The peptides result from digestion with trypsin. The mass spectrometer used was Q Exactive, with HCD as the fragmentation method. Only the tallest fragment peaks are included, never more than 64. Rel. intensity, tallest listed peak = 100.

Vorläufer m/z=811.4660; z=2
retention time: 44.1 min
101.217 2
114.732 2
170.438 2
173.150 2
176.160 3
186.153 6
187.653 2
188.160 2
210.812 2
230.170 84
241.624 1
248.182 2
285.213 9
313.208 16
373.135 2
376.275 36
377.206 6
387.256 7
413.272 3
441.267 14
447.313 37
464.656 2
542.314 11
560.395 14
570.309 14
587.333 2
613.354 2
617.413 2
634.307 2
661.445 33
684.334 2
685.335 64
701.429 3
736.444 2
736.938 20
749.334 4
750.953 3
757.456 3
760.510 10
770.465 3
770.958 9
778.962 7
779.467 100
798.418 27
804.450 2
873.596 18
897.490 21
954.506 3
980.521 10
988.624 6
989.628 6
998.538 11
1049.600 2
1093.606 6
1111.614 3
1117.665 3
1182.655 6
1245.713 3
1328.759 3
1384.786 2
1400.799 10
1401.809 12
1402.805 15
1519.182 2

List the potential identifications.
[+229.1629]-M[+15.9949]QEDLVTLAK[+229.1629] (prob. 0.99)

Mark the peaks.
376.275: y1, 447.313: y2, 560.395: y3, 661.445: y4, 760.510: y5, 873.596: y6, 988.624: y7, 1117.665: y8, 377.206: b1, 634.307: b3, 749.334: b4, 441.267: b2-64, 570.309: b3-64, 685.335: b4-64, 798.418: b5-64, 897.490: b6-64, 998.538: b7-64, 1111.614: b8-64, 1182.655: b9-64, 779.467: precursor-64^2+, 373.135: int(QED), 230.170: tag ion, 989.628: y7 iso1

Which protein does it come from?
Voltage-dependent calcium channel subunit alpha-2/delta-1 (Cacna2d1, O08532), residues 40 to 49.

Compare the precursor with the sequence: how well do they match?
m/z (calc) = 811.4654; error = +0.7 ppm.

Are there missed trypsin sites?
Zero missed sites.

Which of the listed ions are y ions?
y1, y2, y3, y4, y5, y6, y7 and y8.